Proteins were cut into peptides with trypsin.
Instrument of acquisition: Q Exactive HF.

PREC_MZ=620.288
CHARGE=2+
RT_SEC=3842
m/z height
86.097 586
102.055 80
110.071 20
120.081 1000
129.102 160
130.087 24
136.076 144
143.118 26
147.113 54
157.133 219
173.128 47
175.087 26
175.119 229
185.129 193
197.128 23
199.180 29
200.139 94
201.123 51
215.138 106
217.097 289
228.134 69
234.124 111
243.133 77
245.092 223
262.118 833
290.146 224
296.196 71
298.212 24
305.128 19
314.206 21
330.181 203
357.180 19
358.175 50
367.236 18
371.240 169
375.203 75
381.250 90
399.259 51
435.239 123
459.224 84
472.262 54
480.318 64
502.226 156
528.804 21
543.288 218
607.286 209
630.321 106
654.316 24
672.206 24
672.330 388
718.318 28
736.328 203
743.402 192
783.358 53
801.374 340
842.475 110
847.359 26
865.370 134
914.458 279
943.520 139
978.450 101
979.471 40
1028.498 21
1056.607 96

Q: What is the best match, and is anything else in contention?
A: FNLEEGDIM(+15.99)R (prob. 99%)

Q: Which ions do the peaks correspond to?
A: 86.10 [imm L/I], 102.06 [imm E], 120.08 [imm F], 175.12 [y_1], 200.14 [internal NL-CO], 215.14 [internal LE-CO], 228.13 [internal NL], 234.12 [a_2], 243.13 [internal LE], 245.09 [b_2-NH3], 262.12 [b_2], 305.13 [y_2-NH3], 358.18 [b_3-NH3], 371.24 [y_3-CH4SO], 375.20 [b_3], 435.24 [y_3], 543.29 [y_5-CH4SO], 607.29 [y_5], 672.33 [y_6-CH4SO], 718.32 [y_6-H2O], 736.33 [y_6], 801.37 [y_7-CH4SO], 847.36 [y_7-H2O], 865.37 [y_7], 914.46 [y_8-CH4SO], 978.45 [y_8], 1028.50 [y_9-CH4SO]
Apparently also in the isolation window: AILTVLKPDDR, 2+, precursor 620.87. Ions: 185.13 [b_2], 290.15 [y_2], 298.21 [b_3], 399.26 [b_4], 502.23 [y_4], 630.32 [y_5], 743.40 [y_6], 842.48 [y_7], 943.52 [y_8], 1056.61 [y_9]